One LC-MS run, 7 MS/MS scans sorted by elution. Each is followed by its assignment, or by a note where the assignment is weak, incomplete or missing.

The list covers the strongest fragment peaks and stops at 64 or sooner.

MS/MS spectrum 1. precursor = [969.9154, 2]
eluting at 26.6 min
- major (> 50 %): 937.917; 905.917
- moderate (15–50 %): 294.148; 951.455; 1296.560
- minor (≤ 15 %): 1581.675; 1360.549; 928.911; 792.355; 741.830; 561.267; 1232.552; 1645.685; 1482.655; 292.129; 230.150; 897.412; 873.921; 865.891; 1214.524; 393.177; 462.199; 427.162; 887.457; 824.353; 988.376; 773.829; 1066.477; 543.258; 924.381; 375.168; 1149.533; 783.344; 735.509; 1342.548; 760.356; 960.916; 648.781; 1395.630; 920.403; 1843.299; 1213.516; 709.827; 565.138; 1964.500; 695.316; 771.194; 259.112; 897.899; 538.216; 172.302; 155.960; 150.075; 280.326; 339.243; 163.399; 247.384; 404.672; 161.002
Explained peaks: 230.150 (y2-CH4SO), 292.129 (b3), 294.148 (y2), 375.168 (b4-H2O), 393.177 (b4), 462.199 (b5-H2O), 538.216 (y4), 561.267 (b6-H2O), 741.830 (y13-CH4SO²⁺), 773.829 (y13²⁺), 792.355 (y14-CH4SO²⁺), 824.353 (y14²⁺), 887.457 (y8-CH4SO), 937.917 (precursor-CH4SO²⁺), 951.455 (y8), 960.916 (precursor-H2O²⁺), 988.376 (b9), 1066.477 (y9), 1296.560 (y11-CH4SO), 1342.548 (y11-H2O), 1360.549 (y11), 1395.630 (y12-CH4SO), 1482.655 (y13-CH4SO), 1645.685 (b15)
Proposed peptide: SGFTSVMM[Dioxidation]DGSLREDM[Oxidation]K
Confidence: 0.55
Alternative assignments: SGFTSVM[Dioxidation]MDGSLREDM[Oxidation]K 0.35

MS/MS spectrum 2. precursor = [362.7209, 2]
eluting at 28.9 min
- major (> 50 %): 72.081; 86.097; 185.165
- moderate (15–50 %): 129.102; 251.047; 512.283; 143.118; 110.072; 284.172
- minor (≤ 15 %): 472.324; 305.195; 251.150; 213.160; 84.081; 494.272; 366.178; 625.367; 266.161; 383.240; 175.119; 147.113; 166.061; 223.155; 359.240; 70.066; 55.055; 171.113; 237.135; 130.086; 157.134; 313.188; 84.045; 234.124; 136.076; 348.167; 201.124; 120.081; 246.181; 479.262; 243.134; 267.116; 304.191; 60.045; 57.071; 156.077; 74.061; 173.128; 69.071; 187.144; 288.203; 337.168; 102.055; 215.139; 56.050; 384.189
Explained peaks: no ion series assigned
Proposed peptide: no confident match

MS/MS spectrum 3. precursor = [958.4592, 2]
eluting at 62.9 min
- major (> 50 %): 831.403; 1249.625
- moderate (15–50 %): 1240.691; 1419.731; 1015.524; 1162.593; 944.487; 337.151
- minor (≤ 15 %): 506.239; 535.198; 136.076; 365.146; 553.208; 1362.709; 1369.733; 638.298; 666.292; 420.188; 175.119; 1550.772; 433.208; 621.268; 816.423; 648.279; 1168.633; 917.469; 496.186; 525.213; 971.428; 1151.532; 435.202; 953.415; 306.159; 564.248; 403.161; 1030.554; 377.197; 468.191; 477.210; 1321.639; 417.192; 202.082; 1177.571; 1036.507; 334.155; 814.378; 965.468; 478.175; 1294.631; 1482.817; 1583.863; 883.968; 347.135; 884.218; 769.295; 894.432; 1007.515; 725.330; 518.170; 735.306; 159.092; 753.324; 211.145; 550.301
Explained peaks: 136.076 (immonium Y), 175.119 (y1), 202.082 (b3), 211.145 (IP internal), 306.159 (y2), 337.151 (a4), 347.135 (b4-H2O), 365.146 (b4), 377.197 (y3), 468.191 (a5), 478.175 (b5-H2O), 496.186 (b5), 506.239 (y4), 525.213 (a6), 535.198 (b6-H2O), 553.208 (b6), 621.268 (y5), 638.298 (a7), 648.279 (b7-H2O), 666.292 (b7), 725.330 (a8), 735.306 (b8-H2O), 753.324 (b8), 814.378 (y7-NH3), 831.403 (y7), 944.487 (y8), 953.415 (b10-H2O), 971.428 (b10), 1015.524 (y9), 1162.593 (y10), 1249.625 (y11), 1362.709 (y12), 1419.731 (y13), 1550.772 (y14)
Proposed peptide: SGGYMGISFAIPIDEAMR at M+1
Confidence: 0.99
Mods: none
Intensity explained: 75%
Bonds covered: 14 of 17
Species: Cupriavidus necator

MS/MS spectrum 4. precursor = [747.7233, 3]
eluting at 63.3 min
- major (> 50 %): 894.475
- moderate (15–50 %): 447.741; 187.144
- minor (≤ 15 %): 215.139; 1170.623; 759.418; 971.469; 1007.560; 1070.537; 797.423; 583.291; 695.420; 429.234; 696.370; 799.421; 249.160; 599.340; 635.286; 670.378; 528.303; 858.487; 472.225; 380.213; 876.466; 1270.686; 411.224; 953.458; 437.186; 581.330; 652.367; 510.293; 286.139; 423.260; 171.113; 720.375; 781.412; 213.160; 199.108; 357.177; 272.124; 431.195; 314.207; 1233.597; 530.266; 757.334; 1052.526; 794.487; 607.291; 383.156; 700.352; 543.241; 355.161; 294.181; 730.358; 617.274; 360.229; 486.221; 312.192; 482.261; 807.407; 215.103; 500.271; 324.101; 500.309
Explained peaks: 171.113 (VA internal), 187.144 (a2), 199.108 (PT internal), 213.160 (LV internal), 215.103 (VD internal), 215.139 (b2), 272.124 (AAE internal), 286.139 (DVA internal), 294.181 (IPT-H2O internal), 312.192 (IPT internal), 314.207 (b3), 324.101 (C[Carbamidomethyl]Y internal), 357.177 (DVAA internal), 411.224 (b4-H2O), 423.260 (y3), 429.234 (b4), 437.186 (LC[Carbamidomethyl]Y internal), 447.741 (y7²⁺), 472.225 (PTLC[Carbamidomethyl] internal), 500.309 (a5), 510.293 (b5-H2O), 528.303 (b5), 581.330 (b6-H2O), 583.291 (y4), 599.340 (b6), 635.286 (PTLC[Carbamidomethyl]Y internal), 652.367 (b7-H2O), 670.378 (b7), 696.370 (y5), 781.412 (b8-H2O), 797.423 (y6), 799.421 (b8), 876.466 (y7-H2O), 894.475 (y7), 953.458 (b10-H2O), 971.469 (b10), 1007.560 (y8), 1052.526 (b11-H2O), 1070.537 (b11), 1170.623 (y9), 1233.597 (b12)
Proposed peptide: TLVDVAAEN[Deamidated]GVYIPTLC[Carbamidomethyl]YLK at M+1
Confidence: 0.90
Mods: deamidation on N9 and carbamidomethylation on C17
Intensity explained: 81%
Bonds covered: 15 of 19
Species: Cupriavidus necator

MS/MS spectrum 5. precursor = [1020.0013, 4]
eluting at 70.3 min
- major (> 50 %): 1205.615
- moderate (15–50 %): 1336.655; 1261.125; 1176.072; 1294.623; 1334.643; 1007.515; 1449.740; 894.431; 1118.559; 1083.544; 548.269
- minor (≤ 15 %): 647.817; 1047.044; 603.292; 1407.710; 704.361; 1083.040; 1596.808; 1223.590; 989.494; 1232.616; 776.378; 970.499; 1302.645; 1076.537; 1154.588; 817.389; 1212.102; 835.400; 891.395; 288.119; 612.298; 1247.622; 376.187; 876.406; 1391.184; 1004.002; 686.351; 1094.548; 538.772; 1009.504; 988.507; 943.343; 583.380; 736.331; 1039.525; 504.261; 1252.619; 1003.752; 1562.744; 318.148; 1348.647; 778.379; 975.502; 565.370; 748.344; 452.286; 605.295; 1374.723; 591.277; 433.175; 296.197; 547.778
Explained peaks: 288.119 (SEA internal), 318.148 (IM[Oxidation]G internal), 376.187 (FLD internal), 433.175 (M[Oxidation]GLD internal), 504.261 (b9²⁺), 538.772 (b10-H2O²⁺), 547.778 (b10²⁺), 548.269 (y5), 603.292 (b11-H2O²⁺), 612.298 (b11²⁺), 647.817 (b12²⁺), 704.361 (b13²⁺), 776.378 (y7), 894.431 (b8), 1007.515 (b9), 1039.525 (y18²⁺), 1076.537 (b10-H2O), 1083.040 (y19²⁺), 1083.544 (y19²⁺ M+1), 1094.548 (b10), 1118.559 (y20²⁺), 1176.072 (y21²⁺), 1223.590 (b11), 1232.616 (y22²⁺), 1252.619 (y23-NH3²⁺), 1261.125 (y23²⁺), 1294.623 (b12), 1302.645 (y24-CH4SO²⁺), 1334.643 (y24²⁺), 1374.723 (y12), 1391.184 (y25²⁺), 1407.710 (b13)
Proposed peptide: AVEHINTEISEAIM[Oxidation]GLDASEQAFLDRTLIDLDGTENK at M+2
Confidence: 0.90
Mods: oxidation on M14
Intensity explained: 53%
Bonds covered: 15 of 36
Species: Cupriavidus necator

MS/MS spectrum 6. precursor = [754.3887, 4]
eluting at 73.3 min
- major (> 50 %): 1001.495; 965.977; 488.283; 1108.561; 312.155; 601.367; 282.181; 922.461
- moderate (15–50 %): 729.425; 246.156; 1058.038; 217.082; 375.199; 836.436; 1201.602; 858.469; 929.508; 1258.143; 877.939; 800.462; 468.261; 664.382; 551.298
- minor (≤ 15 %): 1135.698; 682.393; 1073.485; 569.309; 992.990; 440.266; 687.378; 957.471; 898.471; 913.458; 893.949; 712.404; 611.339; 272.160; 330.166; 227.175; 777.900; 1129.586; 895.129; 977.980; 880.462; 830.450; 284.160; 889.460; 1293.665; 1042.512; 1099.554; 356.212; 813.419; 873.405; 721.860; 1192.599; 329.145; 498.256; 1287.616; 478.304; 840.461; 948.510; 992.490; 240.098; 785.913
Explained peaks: 217.082 (b2), 227.175 (LL internal), 246.156 (y2), 272.160 (LAS internal), 282.181 (LPA internal), 312.155 (b3-H2O), 329.145 (AEQ internal), 330.166 (b3), 356.212 (y6-H2O²⁺), 375.199 (y3), 468.261 (PALW internal), 488.283 (y4), 498.256 (b5), 569.309 (PALWT internal), 601.367 (y5), 611.339 (b6), 682.393 (PALWTL internal), 712.404 (y6-NH3), 729.425 (y6), 785.913 (y14²⁺), 836.436 (y15²⁺), 840.461 (y7-H2O), 858.469 (y7), 880.462 (b8-H2O), 893.949 (y16²⁺), 895.129 (y25³⁺), 898.471 (b8), 913.458 (y17-H2O²⁺), 922.461 (y17²⁺), 929.508 (y8), 957.471 (y18-NH3²⁺), 965.977 (y18²⁺), 992.490 (y19-H2O²⁺), 992.990 (y19-NH3²⁺), 1001.495 (y19²⁺), 1042.512 (b20²⁺), 1058.038 (y20²⁺), 1099.554 (y21-H2O²⁺), 1108.561 (y21²⁺), 1129.586 (y10), 1192.599 (y22-H2O²⁺), 1201.602 (y22²⁺), 1258.143 (y23²⁺), 1293.665 (y24²⁺)
Proposed peptide: DTLPALWTLASGDTGRDIAEAEQLLEAR at M+2
Confidence: 0.99
Mods: none
Intensity explained: 85%
Bonds covered: 21 of 27
Species: Cupriavidus necator

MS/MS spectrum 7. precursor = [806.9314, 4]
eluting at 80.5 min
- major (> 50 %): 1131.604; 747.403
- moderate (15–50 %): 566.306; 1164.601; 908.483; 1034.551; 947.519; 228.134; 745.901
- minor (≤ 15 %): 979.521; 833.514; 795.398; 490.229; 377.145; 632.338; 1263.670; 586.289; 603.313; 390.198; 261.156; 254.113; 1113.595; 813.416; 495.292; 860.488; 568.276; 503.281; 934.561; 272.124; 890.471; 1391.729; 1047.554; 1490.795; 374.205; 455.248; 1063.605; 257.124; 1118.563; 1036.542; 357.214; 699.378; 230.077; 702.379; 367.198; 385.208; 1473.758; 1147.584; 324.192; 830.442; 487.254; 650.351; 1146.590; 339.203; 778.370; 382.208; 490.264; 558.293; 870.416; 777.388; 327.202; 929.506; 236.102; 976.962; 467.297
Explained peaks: 228.134 (LN internal), 230.077 (ND internal), 254.113 (PSS-H2O internal), 257.124 (AGQ internal), 261.156 (y3), 272.124 (PSS internal), 327.202 (VQV internal), 339.203 (GPAL internal), 374.205 (y7²⁺), 377.145 (FDN internal), 382.208 (b5), 385.208 (LPSS internal), 390.198 (y4), 467.297 (a6), 487.254 (PFIE internal), 490.229 (LFDN internal), 495.292 (b6), 503.281 (y5), 566.306 (y11²⁺), 632.338 (y6-H2O), 650.351 (y6), 747.403 (y7), 777.388 (b9-H2O), 778.370 (b9-NH3), 795.398 (b9), 860.488 (y8), 890.471 (b10-H2O), 908.483 (b10), 929.506 (y9-H2O), 947.519 (y9), 979.521 (b11), 1034.551 (y10), 1036.542 (b12), 1113.595 (y11-H2O), 1131.604 (y11), 1146.590 (b13-H2O), 1147.584 (b13-NH3), 1164.601 (b13), 1263.670 (b14), 1391.729 (b15), 1473.758 (y14), 1490.795 (b16)
Proposed peptide: GVGPALNDALAGQVQVLFDNLPSSLPFIEGGK at M+1
Confidence: 0.99
Mods: none
Intensity explained: 79%
Bonds covered: 20 of 31
Species: Cupriavidus necator

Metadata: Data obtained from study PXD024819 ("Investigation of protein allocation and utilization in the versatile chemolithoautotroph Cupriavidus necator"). Organism(s): Cupriavidus necator H16. Cleaved with trypsin. For these measurements the instrument was Q Exactive HF and fragmentation was done by HCD.